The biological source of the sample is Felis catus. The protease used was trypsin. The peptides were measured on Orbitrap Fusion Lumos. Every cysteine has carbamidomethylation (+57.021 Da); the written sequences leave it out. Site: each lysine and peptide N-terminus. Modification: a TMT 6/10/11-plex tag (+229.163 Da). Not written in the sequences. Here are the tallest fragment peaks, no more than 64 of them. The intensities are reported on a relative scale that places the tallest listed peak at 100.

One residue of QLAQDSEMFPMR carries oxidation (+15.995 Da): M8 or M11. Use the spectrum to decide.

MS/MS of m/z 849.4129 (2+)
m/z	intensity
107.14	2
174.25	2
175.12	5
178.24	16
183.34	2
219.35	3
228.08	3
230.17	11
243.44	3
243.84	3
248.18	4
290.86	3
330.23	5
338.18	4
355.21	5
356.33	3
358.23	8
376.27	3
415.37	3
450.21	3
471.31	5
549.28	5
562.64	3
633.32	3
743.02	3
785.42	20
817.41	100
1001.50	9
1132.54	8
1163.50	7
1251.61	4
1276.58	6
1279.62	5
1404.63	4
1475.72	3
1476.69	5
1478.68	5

ion(s): b8 at 1132.54 and b9 at 1279.62 | fits: M11 | does not fit: M8. Site: M11. Peptide: QLAQDSEMFPM(ox)R.

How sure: 98%
Matched peaks: 817.41 (precursor-CH4SO++) | 785.42 (b5) | 230.17 (whole tag) | 1001.50 (b7) | 1132.54 (b8) | 358.23 (b1) | 1276.58 (y11-CH4SO) | 471.31 (b2) | 330.23 (a1) | 355.21 (y3-CH4SO) | 175.12 (y1) | 1279.62 (b9) | 1251.61 (a9) | 633.32 (y5-CH4SO)